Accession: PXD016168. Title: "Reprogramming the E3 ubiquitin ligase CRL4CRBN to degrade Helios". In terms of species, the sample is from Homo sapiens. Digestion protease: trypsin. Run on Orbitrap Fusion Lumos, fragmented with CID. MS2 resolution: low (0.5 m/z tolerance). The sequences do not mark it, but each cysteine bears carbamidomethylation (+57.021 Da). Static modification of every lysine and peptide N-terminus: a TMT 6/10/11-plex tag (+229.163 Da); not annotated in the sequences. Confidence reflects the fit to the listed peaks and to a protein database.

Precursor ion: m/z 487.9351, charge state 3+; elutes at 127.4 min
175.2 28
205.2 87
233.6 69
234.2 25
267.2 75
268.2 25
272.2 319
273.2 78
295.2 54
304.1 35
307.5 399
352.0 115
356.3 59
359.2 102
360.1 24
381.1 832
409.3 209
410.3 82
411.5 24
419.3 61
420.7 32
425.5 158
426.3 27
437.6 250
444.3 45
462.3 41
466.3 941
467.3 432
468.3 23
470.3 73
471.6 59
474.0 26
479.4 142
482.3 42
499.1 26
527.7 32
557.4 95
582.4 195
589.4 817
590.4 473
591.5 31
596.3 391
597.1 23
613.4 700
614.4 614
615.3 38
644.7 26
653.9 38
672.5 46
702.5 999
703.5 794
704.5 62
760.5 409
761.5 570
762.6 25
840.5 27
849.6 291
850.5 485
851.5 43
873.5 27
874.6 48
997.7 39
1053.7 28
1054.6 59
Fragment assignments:
y1 +R 175.2
y2 +P 272.2
y3 +H 409.3
y4 +G 466.3
y5 +F 613.4
y5²⁺ 307.5
y6 +F 760.5
y6²⁺ 381.1
y7 +I 873.5
y7²⁺ 437.6
b1 +E 359.2
b3 +MV 589.4
b4 +I 702.5
b4²⁺ 352.0
b5 +F 849.6
b5²⁺ 425.5
b7 +FG 1053.7
b8²⁺ +H 596.3
a2 462.3
y3²⁺ or y5³⁺ 205.2
b1 M+1 360.1
Possible sequences:
#1 EMVIFFGHPR (0.99)
Error: +2.3 ppm | Measured neutral mass: 1460.783 Da